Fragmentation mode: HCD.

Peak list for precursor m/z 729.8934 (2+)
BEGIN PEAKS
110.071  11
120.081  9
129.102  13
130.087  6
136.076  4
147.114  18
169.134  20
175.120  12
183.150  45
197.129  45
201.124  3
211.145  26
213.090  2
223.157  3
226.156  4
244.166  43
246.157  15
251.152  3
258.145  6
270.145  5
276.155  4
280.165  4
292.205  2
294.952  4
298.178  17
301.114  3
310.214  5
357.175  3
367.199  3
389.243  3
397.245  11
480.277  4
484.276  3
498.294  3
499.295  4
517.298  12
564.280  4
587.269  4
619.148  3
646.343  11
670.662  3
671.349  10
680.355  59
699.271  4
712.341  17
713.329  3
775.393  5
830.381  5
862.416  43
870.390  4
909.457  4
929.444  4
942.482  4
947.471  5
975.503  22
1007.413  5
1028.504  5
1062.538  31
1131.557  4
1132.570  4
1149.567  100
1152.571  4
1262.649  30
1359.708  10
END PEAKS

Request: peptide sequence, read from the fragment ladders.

A precursor at m/z 729.8934 with charge 2+ means a neutral mass of 1457.772 Da.

y ions read from the C-terminal end; the starting point is water plus a proton (19.018):
y1 147.114: +128.096 = K
y2 276.155: +129.041 = E
y3 389.243: +113.088 = L/I
y4 517.298: +128.055 = Q
y5 646.343: +129.045 = E
y6 775.393: +129.050 = E
y7 862.416: +87.023 = S
y8 975.503: +113.087 = L/I
y9 1062.538: +87.035 = S
y10 1149.567: +87.029 = S
y11 1262.649: +113.082 = L/I
y12 1359.708: +97.059 = P
What remains between the final y ion and the whole peptide (MH+)? 99.07 = V

b series, reading in from the N-terminus, initial value a proton (1.007):
b2 197.129: +196.122 = possibly P + V (order not shown)
b3 310.214: +113.085 = L/I
b4 397.245: +87.031 = S
b5 484.276: +87.031 = S
b? 942.482: +458.206 = an unread stretch

Answer: the peptide is VPISSLSEEQLEK, with calculated mass 1457.761 Da. Telling L from I takes more than these masses.

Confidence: 0.99
Peaks accounted for: y1-H2O at 129.102; y1-NH3 at 130.087; y1 at 147.114; a2 at 169.134; int. PI-CO at 183.150; b2 at 197.129; int. IS at 201.124; int. PI at 211.145; y2-H2O at 258.145; y2 at 276.155; int. PIS-H2O at 280.165; b3-H2O at 292.205; int. PIS at 298.178; b3 at 310.214; y3 at 389.243; b4 at 397.245; b5 at 484.276; int. PISSL at 498.294; y4-H2O at 499.295; y4 at 517.298; y5 at 646.343; y12-H2O 2+ at 671.349; y12 2+ at 680.355; y6 at 775.393; y7 at 862.416; b9 at 942.482; y8 at 975.503; y9 at 1062.538; y10-H2O at 1131.557; y10-H2O isotope at 1132.570; y10 at 1149.567; y11 at 1262.649; y12 at 1359.708